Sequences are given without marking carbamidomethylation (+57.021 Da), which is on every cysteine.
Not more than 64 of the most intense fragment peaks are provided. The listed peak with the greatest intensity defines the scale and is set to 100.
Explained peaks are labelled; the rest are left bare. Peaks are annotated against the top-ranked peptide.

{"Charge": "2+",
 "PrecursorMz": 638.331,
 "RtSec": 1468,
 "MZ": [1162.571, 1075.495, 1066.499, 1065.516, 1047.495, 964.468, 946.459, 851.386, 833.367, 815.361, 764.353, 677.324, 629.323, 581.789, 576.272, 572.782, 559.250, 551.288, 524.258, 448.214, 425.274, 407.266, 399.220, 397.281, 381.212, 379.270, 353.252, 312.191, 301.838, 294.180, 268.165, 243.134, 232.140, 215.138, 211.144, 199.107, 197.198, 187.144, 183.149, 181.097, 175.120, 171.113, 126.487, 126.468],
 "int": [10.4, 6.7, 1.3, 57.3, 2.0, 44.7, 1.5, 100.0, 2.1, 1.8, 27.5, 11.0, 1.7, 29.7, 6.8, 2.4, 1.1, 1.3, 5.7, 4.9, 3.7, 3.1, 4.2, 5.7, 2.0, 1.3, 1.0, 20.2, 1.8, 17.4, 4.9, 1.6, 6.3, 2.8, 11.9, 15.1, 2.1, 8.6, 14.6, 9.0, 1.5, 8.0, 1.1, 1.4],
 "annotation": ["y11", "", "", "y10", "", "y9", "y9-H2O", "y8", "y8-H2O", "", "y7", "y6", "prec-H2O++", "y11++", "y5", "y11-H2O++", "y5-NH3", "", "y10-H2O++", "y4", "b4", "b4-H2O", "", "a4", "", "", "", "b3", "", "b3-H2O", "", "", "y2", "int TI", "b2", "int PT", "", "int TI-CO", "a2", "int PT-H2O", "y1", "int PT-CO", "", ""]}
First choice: LPTISSTQSEGR
Posterior probability: 0.99
Other possibilities: none in contention
Mods: none | Matched intensity: 93% | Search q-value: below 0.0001 | Measured neutral mass: 1274.647 Da

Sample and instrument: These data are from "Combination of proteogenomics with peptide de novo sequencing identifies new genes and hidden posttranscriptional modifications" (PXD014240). organism=Sordaria macrospora. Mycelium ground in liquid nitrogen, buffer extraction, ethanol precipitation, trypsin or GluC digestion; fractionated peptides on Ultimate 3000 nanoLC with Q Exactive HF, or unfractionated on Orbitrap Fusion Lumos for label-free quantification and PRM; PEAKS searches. Conditions of this sample: strain: R19027 (wild type); genotype: wild type; genome: PRJNA391581; material: mycelium; time: 7 days; medium: BMM liquid medium; method: trypsin digestion, pH 8. Enzymatic digestion was performed using trypsin.